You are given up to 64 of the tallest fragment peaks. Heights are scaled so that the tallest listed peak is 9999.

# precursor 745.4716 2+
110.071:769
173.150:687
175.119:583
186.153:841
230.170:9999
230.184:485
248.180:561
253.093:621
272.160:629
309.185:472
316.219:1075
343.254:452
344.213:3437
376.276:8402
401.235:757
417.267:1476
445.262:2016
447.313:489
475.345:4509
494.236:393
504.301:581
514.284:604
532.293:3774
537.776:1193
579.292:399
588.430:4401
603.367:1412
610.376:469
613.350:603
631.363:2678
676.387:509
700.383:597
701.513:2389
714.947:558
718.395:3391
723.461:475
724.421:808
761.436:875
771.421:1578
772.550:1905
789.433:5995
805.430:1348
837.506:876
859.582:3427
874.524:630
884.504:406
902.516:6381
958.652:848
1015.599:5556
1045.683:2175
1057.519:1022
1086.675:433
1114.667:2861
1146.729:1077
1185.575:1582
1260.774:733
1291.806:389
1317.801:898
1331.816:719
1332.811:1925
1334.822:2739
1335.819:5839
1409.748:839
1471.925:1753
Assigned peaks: 376.276: y1; 475.345: y2; 588.430: y3; 701.513: y4; 772.550: y5; 859.582: y6; 958.652: y7; 1045.683: y8; 1146.729: y9; 344.213: b1; 445.262: b2; 532.293: b3; 631.363: b4; 718.395: b5; 789.433: b6; 902.516: b7; 1015.599: b8; 1114.667: b9; 514.284: b3-18; 613.350: b4-18; 700.383: b5-18; 771.421: b6-18; 884.504: b7-18; 316.219: a1; 417.267: a2; 504.301: a3; 603.367: a4; 761.436: a6; 874.524: a7; 1086.675: a9; 272.160: internal-SAL; 230.170: intact tag
Proposed peptide: [TMT6plex]-NTSVSALLVK[TMT6plex] (secure)
Formula: C61[13C]8H122N14[15N]2O19; Intensity explained: 73%; Backbone bonds with an ion: 9 of 9; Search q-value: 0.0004; Precursor neutral mass: 1488.929 Da

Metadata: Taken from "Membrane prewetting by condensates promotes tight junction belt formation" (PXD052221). In terms of species, the sample is from Canis lupus familiaris. APEX2 biotin-phenol labelling, SP3 digestion with trypsin, TMT10plex labelling, high-pH fractionation into 6 fractions, nanoLC on Orbitrap Fusion Lumos, data-dependent acquisition. The sample: strain: MDCK-II. Peptides were generated by digestion with trypsin. Instrument: Orbitrap Fusion Lumos.